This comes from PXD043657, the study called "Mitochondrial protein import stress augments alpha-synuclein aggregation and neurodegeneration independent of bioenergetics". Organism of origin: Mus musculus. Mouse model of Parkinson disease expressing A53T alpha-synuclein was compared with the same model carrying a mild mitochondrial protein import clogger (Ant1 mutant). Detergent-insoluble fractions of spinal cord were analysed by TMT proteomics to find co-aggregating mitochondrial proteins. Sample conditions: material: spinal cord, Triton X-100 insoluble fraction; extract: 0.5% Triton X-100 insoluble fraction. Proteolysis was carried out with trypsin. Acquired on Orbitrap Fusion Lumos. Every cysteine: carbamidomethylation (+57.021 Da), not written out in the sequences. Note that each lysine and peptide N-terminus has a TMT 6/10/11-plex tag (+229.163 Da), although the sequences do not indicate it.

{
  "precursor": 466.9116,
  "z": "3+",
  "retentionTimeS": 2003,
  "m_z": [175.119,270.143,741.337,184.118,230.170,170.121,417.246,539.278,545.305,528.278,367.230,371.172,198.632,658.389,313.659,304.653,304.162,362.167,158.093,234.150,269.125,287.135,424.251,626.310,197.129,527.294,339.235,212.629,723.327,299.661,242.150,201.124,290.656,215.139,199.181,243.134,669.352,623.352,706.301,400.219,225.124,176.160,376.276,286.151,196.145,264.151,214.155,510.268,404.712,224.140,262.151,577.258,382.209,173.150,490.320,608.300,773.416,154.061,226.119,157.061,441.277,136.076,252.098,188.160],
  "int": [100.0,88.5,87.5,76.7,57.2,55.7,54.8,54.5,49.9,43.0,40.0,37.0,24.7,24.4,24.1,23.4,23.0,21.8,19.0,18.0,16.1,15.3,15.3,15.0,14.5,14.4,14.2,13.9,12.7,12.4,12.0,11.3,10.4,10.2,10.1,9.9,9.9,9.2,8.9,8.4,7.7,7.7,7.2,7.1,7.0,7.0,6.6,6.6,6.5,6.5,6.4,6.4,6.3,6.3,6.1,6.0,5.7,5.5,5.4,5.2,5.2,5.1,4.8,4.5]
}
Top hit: HGDSDLQLER 99%
Molecular formula: C55[13C]4H96N17[15N]O21
Mass error: +2.0 ppm
Bond coverage: 9 of 9
Peptide ends: one end was not made by the enzyme
Assignments: 158.093 y1-NH3 | 175.119 y1 | 184.118 b1++ | 212.629 b2++ | 214.155 internal LQ-CO | 215.139 internal LE-CO | 225.124 internal LE-H2O | 230.170 cleaved tag | 242.150 internal LQ | 243.134 internal LE | 264.151 y4-H2O++ | 270.143 b3++ | 286.151 y2-H2O | 287.135 y2-NH3 | 304.162 y2 | 304.653 b4-H2O++ | 313.659 b4++ | 339.235 a1 | 362.167 b5-H2O++ | 367.230 b1 | 371.172 b5++ | 400.219 y3-NH3 | 417.246 y3 | 424.251 b2 | 527.294 y4-H2O | 528.278 y4-NH3 | 539.278 b3 | 545.305 y4 | 608.300 b4-H2O | 626.310 b4 | 658.389 y5 | 723.327 b5-H2O | 741.337 b5 | 773.416 y6